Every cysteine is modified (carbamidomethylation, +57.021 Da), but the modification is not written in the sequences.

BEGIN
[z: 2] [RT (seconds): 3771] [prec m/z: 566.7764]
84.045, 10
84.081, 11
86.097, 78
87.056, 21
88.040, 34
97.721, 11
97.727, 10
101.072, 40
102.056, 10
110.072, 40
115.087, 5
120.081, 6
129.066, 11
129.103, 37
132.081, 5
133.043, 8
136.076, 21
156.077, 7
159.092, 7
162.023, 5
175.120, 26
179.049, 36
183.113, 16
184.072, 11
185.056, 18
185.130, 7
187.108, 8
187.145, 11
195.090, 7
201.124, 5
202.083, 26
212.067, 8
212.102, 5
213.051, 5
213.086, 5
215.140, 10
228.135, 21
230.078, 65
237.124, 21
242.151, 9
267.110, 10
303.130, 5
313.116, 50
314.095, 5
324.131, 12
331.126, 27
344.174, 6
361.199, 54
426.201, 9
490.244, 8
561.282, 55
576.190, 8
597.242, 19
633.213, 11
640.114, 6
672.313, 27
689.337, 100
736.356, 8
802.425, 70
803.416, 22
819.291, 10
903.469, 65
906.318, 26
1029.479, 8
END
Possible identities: {"NDTLQAEWR": "secure, 99%"}
PTMs: none
Chemical formula: C48H73N15O17
Monoisotopic mass: 1131.5309 Da
Error: +6.5 ppm
Intensity explained: 64%
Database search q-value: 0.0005
Measured neutral mass: 1131.538 Da
Peptide ends: one end was not made by the enzyme
Peak labels:
175.12	y1
361.20	y2
490.24	y3
561.28	y4
689.34	y5
802.43	y6
903.47	y7
230.08	b2
331.13	b3
344.17	y2-NH3
672.31	y5-NH3
212.07	b2-H2O
213.05	b2-NH3
313.12	b3-H2O
314.10	b3-NH3
426.20	b4-H2O
87.06	a1
202.08	a2
303.13	a3
187.15	int TL-CO
215.14	int TL
242.15	int LQ
84.05	imm E-H2O
86.10	imm L/I
88.04	imm D
101.07	imm Q
102.06	imm E
159.09	imm W

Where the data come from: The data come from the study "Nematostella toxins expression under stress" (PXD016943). organism=Nematostella vectensis. The sample: material: whole polyps (3 females pooled); strain: North Carolina population; treatment: control (20 °C, normal conditions). Enzymatic digestion was performed using trypsin. MS2 spectra: HCD, acquired on Q Exactive.